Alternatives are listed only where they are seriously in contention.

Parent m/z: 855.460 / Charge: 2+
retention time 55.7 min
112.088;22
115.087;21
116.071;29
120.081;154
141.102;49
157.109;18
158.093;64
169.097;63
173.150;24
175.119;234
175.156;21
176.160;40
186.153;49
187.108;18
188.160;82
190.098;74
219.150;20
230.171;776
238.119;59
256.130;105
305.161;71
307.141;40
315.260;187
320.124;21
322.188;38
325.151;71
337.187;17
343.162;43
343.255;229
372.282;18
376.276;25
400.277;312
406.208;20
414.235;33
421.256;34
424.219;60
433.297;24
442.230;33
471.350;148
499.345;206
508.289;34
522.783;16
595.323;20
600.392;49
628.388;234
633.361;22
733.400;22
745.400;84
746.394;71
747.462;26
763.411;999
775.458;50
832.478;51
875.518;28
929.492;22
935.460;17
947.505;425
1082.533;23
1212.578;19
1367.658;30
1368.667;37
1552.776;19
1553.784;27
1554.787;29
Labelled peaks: {"112.088": "R-NH3 immonium", "120.081": "F immonium", "141.102": "internal-PA-CO", "157.109": "y1-H2O", "158.093": "y1-NH3", "169.097": "internal-PA", "175.119": "y1", "187.108": "internal-SV", "230.171": "intact tag", "238.119": "internal-PAS-H2O", "256.130": "internal-PAS", "305.161": "y2-NH3", "315.260": "a1", "320.124": "internal-FGD", "322.188": "y2", "343.162": "internal-PASS", "343.255": "b1", "372.282": "a2", "400.277": "b2", "421.256": "y3", "442.230": "internal-PASSV", "471.350": "a3", "499.345": "b3", "508.289": "y4", "595.323": "y5", "600.392": "a4", "628.388": "b4", "745.400": "y7-H2O", "747.462": "a5", "763.411": "y7", "775.458": "b5", "832.478": "b6", "929.492": "b7-H2O", "935.460": "y9", "947.505": "b7", "1082.533": "y10", "1367.658": "y13", "1368.667": "y13 isotope"}
Peptide call: (+229.16)-LGVEFGDPASSVFR
Probability: 99%
Modifications: a TMT 6/10/11-plex tag on the N-terminus; Bonds covered: 12 of 13; Protein: 2',5'-phosphodiesterase 12 (Pde12, Q3TIU4); Location: 182-195; Measured neutral mass: 1708.905 Da

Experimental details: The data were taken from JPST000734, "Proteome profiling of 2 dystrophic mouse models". In terms of species, the sample is from Mus musculus. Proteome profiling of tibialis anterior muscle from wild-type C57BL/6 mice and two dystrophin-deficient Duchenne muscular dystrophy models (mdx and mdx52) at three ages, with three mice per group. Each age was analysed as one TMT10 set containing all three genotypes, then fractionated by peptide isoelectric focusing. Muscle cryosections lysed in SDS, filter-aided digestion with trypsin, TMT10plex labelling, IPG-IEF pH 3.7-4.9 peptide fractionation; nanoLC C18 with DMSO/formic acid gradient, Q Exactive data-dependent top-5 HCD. Sample conditions: strain: C57BL/6 background; material: tibialis anterior muscle; health: mixed: healthy and Duchenne muscular dystrophy models; multiplexed genotypes: wild type, mdx, mdx52 (3 mice each); fraction: IEF fraction 33. Protein cleavage by trypsin. Acquired on Q Exactive with HCD.